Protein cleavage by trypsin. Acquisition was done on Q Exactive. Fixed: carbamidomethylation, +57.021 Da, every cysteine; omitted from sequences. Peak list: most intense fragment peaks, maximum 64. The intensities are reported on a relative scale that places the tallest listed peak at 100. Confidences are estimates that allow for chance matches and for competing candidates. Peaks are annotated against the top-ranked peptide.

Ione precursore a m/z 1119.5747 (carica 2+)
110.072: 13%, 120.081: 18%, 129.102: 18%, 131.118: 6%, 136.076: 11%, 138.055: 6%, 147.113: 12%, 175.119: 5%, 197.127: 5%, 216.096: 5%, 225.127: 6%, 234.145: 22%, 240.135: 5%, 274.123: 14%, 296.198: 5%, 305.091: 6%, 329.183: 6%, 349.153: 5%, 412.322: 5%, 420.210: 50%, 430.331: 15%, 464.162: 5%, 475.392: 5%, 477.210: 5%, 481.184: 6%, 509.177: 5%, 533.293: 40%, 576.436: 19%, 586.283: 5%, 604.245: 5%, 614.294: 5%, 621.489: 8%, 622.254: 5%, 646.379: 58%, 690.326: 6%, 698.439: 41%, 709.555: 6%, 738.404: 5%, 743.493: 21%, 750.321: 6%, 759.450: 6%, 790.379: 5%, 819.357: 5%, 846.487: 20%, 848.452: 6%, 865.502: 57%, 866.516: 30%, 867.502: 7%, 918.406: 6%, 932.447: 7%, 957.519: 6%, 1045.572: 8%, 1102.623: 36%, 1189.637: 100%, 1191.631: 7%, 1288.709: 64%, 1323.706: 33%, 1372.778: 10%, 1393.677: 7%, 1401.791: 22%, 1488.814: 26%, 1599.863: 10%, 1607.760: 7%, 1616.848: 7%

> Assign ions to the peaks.
120.081 is Imm-F | 129.102 is y1-H2O | 147.113 is y1 | 216.096 is internal-QS | 234.145 is y2 | 274.123 is b2 | 305.091 is internal-CGS | 329.183 is internal-QSI | 420.210 is y4 | 533.293 is y5 | 604.245 is b6-H2O | 622.254 is b6 | 646.379 is y6 | 750.321 is b7 | 759.450 is y7 | 819.357 is b8-H2O | 846.487 is y8 | 932.447 is b9-H2O | 957.519 is y9-NH3 | 1045.572 is y10 | 1102.623 is y11 | 1189.637 is y12 | 1288.709 is y13 | 1401.791 is y14 | 1488.814 is y15 | 1599.863 is y16-NH3

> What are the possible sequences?
LCGSGFQSIVSGAQSILLGESK, probability 99%

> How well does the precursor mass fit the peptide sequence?
Calculated m/z: 1119.5754; error: -0.6 ppm.

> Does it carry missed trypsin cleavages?
No missed sites.

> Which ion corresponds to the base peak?
The ion y12 gives the peak at m/z 1189.637; it corresponds to the last 12 residues (SGAQSILLGESK), charge 1+.

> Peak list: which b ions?
b2, b6 and b7.